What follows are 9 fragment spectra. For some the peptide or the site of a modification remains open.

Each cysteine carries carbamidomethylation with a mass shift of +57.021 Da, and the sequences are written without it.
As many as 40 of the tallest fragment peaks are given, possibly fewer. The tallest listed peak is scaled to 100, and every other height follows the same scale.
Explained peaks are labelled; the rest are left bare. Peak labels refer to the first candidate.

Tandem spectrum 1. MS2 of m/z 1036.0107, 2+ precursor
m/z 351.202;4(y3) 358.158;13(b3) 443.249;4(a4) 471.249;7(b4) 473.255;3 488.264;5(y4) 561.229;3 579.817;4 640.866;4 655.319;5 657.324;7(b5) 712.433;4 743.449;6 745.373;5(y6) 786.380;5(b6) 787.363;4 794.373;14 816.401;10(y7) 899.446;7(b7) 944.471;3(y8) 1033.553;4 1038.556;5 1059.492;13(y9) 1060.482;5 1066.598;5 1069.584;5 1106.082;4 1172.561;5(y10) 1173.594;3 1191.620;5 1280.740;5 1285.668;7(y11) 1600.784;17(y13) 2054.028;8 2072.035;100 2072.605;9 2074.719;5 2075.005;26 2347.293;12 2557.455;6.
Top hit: EDLIWELLN(+0.98)QAQEHFGK [probable, 90%] or EDLIWELLNQ(+0.98)AQEHFGK [outside chance, 10%]
The peaks do not settle the modification site.
Modified residues: deamidation on N9
Formula: C94H139N23O30
Protein match: Serotransferrin (TF, P02787)
Protein positions: 279-295
Taxon: Homo sapiens

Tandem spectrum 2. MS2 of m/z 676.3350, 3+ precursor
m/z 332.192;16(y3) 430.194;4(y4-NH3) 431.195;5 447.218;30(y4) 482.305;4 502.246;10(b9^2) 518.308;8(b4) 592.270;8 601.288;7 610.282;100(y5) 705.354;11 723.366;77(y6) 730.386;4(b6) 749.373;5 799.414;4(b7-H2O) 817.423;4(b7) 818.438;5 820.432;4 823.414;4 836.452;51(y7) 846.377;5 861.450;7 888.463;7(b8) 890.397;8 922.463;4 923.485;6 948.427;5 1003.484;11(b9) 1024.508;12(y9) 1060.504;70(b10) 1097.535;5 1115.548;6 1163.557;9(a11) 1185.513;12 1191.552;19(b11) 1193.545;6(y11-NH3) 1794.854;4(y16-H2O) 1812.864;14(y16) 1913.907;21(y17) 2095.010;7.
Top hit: ITFRPDSADGMLLYN(+0.98)GQK [secure, 98%]
Modified residues: deamidation on N15
Formula: C89H139N23O29S
Protein match: Basement membrane-specific heparan sulfate proteoglycan core protein (HSPG2, P98160)
Protein positions: 3690-3707
Taxon: Homo sapiens

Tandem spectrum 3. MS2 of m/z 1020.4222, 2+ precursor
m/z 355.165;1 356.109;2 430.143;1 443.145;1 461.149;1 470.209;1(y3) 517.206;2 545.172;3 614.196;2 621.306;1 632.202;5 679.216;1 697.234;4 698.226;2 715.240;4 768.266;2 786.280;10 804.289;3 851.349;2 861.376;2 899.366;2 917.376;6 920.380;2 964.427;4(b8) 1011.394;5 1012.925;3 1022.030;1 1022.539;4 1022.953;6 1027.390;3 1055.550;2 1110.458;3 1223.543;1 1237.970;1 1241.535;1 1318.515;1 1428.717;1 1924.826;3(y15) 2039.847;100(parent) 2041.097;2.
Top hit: N(+0.98)GFCLNTRPGYECYCK [uncertain, 40%] or something unlisted [uncertain, 60%]

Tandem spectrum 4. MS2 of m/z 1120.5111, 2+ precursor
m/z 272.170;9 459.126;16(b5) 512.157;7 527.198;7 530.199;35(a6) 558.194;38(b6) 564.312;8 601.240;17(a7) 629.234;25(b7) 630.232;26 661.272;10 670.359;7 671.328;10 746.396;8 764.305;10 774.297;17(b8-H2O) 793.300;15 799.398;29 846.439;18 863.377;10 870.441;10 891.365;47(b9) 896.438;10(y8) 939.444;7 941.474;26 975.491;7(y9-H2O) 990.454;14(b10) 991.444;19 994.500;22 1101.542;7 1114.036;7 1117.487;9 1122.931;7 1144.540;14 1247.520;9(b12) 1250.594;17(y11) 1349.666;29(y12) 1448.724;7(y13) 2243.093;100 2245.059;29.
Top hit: D(-18.01)GSCGVAYVVQEPGDYEVSVK [outside chance, 20%] or DGS(-18.01)CGVAYVVQEPGDYEVSVK [outside chance, 20%] or something unlisted [uncertain, 60%]
The peaks do not settle the modification site.

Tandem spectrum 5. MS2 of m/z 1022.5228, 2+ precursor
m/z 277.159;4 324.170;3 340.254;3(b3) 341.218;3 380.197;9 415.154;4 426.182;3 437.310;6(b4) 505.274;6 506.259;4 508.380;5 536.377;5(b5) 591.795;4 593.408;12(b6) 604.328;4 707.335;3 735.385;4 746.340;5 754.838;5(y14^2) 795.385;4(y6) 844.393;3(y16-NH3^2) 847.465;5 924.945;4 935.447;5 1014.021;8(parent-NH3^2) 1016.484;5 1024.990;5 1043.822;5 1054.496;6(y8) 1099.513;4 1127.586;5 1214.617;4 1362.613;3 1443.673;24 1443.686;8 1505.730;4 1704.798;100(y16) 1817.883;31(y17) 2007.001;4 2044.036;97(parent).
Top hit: LILPVGPAGGN(+0.98)QMLEQYDK [favoured, 75%] or something unlisted [outside chance, 25%]

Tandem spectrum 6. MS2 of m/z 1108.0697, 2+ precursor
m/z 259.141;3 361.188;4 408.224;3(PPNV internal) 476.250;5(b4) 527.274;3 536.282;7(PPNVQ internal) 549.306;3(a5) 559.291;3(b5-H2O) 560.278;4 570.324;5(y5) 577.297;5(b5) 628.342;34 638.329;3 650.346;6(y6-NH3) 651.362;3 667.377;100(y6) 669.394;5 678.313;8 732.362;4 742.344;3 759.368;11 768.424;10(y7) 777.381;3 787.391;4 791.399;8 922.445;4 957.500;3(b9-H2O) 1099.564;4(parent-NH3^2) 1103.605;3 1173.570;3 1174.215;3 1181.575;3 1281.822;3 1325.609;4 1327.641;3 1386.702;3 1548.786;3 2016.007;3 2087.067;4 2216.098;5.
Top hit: FTQVTPTSLSAQWTPPNVQL [probable, 90%]
Modified residues: none
Formula: C101H155N25O31
Protein match: Fibronectin (FN1, P02751)
Protein positions: 1821-1840
Taxon: Homo sapiens
Specificity: one end was not made by the enzyme

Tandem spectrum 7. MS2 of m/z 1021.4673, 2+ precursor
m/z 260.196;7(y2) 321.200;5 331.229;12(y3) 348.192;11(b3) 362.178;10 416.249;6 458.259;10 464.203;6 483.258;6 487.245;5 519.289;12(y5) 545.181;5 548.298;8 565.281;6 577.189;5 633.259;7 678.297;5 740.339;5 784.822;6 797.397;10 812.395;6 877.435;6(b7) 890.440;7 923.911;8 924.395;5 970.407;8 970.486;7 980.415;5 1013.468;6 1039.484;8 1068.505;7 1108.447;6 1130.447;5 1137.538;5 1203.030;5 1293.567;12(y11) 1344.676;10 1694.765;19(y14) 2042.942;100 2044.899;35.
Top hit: YALICQQCFSHN(+0.98)GMALK [favoured, 75%] or something unlisted [outside chance, 25%]

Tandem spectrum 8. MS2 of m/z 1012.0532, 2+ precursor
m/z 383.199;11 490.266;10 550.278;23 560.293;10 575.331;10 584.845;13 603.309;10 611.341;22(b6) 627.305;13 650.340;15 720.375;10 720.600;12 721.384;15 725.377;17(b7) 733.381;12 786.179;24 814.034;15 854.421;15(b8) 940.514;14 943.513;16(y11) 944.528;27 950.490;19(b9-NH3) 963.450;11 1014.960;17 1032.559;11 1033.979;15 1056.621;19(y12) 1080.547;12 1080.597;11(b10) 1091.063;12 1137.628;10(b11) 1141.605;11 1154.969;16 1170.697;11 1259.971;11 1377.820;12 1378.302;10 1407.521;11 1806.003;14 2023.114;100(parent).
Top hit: PTVIAENELLGAAAAIEAAAK [probable, 90%]
Modified residues: none
Formula: C89H151N23O30
Protein match: Talin-1 (TLN1, Q9Y490)
Protein positions: 2301-2321
Taxon: Homo sapiens
Specificity: one end was not made by the enzyme

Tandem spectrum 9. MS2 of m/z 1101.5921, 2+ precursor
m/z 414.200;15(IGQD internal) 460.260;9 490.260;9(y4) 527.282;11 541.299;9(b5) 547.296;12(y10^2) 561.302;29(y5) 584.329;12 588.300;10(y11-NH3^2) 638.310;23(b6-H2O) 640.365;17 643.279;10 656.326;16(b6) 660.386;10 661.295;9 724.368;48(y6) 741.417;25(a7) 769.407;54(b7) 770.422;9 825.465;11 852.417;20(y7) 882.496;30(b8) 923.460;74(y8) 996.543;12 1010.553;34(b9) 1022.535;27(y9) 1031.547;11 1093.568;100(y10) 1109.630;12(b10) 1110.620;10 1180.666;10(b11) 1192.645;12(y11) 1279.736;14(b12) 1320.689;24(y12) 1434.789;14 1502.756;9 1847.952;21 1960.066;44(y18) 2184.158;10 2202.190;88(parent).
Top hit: LEIGQDLIQVAVAQYADTVR [secure, 99%]
Modified residues: none
Formula: C97H160N26O32
Protein match: Collagen alpha-3(VI) chain (COL6A3, P12111)
Protein positions: 475-494
Taxon: Homo sapiens

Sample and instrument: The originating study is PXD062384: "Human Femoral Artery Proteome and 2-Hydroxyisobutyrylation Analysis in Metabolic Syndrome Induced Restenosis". Derived from Homo sapiens. Digestion: trypsin. The measurements were made on timsTOF Pro. Fragment peaks have been charge-reduced to 1+ wherever their charge could be determined.